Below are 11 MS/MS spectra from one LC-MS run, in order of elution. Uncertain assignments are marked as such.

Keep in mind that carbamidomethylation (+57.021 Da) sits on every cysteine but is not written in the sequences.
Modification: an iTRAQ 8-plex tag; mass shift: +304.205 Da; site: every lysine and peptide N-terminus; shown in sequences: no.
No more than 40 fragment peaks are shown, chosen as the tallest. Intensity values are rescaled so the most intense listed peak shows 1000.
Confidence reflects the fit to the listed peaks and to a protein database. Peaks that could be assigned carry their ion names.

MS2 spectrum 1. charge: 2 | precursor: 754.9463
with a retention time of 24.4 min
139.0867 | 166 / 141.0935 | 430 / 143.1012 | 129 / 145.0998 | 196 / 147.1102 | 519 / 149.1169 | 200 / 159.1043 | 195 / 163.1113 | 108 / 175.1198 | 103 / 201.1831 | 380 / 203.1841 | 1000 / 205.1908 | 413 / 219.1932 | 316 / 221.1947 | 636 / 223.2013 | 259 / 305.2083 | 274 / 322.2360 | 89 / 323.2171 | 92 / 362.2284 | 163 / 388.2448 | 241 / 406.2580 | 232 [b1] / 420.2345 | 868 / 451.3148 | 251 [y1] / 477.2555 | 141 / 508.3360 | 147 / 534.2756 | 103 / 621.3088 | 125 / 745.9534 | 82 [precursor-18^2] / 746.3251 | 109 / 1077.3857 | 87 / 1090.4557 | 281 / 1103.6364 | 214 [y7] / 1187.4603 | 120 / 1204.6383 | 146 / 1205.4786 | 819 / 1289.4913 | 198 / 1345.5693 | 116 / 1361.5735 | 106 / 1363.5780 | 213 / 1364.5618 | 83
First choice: TPALEQNK
Confidence in the match: 45%
Other candidates: TPPSRTNK 40%

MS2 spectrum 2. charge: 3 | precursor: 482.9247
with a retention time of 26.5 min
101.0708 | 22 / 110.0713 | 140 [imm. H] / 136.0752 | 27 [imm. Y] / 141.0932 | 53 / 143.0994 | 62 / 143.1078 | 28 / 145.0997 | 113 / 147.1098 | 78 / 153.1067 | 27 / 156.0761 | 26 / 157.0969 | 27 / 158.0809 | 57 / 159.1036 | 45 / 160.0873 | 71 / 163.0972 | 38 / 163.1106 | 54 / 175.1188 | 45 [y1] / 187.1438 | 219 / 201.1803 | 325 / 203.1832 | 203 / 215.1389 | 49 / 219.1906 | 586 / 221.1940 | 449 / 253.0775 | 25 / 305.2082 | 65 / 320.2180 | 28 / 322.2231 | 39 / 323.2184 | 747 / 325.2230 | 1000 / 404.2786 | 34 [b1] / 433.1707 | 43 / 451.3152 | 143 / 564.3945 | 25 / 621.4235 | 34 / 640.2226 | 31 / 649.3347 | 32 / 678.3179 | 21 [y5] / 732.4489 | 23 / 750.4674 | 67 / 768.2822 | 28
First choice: VIDHYENPR
Confidence in the match: 90%

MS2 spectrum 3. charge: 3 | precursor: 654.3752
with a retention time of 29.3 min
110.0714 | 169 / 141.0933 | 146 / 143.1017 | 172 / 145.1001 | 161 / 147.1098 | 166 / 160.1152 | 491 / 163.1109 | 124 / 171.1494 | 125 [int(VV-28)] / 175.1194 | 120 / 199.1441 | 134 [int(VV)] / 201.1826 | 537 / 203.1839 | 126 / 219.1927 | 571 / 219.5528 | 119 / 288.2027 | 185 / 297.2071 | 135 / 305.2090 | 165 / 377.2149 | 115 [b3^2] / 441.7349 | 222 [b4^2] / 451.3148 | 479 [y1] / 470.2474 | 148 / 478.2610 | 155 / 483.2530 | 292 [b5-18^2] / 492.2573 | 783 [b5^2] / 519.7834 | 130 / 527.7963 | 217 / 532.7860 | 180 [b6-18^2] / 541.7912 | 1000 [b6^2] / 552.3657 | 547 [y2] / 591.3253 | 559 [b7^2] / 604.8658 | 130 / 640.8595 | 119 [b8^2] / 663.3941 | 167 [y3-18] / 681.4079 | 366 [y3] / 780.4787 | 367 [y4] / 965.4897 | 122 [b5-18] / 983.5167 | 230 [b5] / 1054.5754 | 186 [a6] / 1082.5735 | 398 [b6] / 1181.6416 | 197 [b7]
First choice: RYEETVVVETK
Confidence in the match: 99%

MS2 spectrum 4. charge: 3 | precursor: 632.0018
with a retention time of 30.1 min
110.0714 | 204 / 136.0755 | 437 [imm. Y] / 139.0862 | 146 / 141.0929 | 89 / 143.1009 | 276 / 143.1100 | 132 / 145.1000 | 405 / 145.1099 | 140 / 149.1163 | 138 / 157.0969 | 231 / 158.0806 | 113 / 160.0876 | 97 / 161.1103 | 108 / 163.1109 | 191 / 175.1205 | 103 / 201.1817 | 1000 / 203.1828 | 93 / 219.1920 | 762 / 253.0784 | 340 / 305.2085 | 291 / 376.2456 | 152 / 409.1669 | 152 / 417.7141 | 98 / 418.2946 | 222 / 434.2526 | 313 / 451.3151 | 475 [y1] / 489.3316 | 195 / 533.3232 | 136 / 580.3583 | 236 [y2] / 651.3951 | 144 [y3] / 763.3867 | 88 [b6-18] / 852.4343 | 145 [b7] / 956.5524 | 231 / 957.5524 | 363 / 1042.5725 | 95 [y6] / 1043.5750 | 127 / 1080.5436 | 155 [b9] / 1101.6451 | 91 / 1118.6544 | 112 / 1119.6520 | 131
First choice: SSGGSTALDYAEK
Confidence in the match: 90%

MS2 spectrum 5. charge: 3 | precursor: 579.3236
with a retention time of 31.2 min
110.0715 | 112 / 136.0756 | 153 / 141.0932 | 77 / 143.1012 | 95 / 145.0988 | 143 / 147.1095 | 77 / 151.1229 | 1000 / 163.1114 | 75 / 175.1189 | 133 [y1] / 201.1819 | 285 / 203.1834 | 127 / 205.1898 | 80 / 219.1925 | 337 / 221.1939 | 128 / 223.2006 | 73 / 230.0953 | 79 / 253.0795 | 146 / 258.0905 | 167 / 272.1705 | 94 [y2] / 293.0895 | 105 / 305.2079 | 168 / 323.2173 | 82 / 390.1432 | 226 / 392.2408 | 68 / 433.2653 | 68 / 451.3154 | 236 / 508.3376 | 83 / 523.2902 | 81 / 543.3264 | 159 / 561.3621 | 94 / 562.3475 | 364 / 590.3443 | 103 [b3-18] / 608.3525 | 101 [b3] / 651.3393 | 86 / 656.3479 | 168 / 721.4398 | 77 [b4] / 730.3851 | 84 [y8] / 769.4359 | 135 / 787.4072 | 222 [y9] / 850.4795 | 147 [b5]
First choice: TTTLEVGGGSTGVPR
Confidence in the match: 99%

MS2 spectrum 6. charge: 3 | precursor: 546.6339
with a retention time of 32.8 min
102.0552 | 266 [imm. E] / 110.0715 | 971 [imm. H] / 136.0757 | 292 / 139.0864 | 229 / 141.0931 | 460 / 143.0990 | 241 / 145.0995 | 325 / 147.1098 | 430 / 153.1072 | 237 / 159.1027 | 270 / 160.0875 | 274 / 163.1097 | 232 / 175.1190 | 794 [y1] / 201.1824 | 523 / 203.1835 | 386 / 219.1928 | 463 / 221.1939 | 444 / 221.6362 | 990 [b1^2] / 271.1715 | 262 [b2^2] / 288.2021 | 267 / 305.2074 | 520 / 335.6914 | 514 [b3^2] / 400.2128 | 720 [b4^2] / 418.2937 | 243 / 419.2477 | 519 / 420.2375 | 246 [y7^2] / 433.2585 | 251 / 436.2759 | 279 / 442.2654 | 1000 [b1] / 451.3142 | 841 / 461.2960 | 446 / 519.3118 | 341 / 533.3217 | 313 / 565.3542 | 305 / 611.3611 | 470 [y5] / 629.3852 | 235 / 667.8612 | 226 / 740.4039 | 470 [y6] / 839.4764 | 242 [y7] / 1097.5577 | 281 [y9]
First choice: HVEEVESVLHR
Confidence in the match: 99%

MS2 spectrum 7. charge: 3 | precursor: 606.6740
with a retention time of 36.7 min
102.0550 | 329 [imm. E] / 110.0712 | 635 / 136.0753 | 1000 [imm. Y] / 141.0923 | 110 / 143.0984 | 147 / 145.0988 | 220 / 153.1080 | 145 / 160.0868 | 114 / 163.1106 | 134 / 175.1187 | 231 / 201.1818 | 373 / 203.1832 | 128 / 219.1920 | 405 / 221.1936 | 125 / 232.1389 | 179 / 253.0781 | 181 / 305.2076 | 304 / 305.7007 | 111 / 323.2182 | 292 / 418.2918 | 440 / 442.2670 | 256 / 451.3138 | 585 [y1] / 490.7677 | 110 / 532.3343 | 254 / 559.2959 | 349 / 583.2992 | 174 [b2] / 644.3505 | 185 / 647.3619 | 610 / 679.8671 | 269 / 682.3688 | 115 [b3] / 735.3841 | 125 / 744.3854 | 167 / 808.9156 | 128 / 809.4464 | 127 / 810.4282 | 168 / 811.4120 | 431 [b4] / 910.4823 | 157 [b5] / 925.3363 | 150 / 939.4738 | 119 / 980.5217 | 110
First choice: YDVEVVDGSVK
Confidence in the match: 98%

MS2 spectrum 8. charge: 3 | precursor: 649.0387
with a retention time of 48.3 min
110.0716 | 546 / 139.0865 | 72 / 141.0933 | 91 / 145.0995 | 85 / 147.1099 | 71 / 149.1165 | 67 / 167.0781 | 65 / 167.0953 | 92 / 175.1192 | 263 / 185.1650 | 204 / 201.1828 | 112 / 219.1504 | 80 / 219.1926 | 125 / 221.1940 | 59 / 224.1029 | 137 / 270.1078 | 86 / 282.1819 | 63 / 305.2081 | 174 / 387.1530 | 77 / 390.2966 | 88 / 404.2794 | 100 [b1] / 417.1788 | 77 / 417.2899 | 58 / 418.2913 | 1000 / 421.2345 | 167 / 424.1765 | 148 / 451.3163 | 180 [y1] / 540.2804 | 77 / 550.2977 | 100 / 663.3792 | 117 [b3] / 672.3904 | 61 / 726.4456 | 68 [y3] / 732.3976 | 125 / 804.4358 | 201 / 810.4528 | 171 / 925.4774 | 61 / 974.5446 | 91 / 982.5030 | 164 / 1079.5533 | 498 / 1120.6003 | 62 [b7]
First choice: VMQNTLEVFQK
Confidence in the match: 90%
Looks chimeric with: LPCGHPGDFIFLDR/3 at m/z 650.01, with y1 175.1192, y4 550.2977, b4 732.3976, y6 810.4528, y7 925.4774, y8 982.5030, y9 1079.5533

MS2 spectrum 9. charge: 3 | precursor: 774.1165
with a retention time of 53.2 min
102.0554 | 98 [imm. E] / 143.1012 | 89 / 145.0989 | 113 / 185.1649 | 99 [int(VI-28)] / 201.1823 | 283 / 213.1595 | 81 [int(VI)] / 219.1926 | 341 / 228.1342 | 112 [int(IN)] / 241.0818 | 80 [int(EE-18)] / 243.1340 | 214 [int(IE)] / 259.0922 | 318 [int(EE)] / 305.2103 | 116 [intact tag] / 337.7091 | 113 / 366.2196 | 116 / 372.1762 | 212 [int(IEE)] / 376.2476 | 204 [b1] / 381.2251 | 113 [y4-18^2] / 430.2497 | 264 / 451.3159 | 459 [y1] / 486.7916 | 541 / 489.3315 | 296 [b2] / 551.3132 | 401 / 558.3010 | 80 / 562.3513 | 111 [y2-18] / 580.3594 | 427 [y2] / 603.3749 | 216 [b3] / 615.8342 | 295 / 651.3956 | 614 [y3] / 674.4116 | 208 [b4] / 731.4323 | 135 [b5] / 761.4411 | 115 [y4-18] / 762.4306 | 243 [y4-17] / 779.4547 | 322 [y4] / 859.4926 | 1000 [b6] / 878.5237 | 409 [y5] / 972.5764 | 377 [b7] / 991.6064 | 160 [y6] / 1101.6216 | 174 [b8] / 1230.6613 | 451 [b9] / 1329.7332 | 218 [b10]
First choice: AINAGQIEEVIVQAEK
Confidence in the match: 99%

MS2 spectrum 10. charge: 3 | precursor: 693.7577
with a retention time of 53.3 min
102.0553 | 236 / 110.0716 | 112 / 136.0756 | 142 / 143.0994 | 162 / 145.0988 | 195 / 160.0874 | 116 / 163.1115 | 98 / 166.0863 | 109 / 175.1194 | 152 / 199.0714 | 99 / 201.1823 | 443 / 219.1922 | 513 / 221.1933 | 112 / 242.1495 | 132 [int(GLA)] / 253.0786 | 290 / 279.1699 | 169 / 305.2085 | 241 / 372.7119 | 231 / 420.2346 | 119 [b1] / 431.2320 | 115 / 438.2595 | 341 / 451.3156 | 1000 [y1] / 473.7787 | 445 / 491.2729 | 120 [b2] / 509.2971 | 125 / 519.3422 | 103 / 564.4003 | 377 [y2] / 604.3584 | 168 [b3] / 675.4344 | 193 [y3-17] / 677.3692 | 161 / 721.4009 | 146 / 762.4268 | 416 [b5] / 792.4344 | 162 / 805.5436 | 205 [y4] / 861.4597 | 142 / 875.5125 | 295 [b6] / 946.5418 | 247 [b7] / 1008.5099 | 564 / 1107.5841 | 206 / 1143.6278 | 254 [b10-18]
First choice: DAITGLAAGSILQLK
Confidence in the match: 99%

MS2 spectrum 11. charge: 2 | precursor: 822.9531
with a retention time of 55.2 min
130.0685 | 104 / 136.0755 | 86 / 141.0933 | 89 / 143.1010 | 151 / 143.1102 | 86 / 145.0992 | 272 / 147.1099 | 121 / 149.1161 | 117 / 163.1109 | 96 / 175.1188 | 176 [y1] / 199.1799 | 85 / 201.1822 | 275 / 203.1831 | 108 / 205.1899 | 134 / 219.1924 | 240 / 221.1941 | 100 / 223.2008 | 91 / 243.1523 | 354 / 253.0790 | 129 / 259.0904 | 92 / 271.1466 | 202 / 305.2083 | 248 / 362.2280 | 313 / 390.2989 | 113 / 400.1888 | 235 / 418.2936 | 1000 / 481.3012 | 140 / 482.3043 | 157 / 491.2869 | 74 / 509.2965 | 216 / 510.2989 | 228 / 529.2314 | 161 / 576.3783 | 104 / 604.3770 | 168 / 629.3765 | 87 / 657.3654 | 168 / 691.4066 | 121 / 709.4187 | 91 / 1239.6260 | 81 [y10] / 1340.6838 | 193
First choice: TFEEISAIFQR
Confidence in the match: 60%

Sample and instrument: Taxonomy: Penaeus vannamei. Sample conditions: material: hepatopancreas; treatment: white spot syndrome virus infection; time: 12 h post infection. Digested with trypsin. Measured on Q Exactive HF.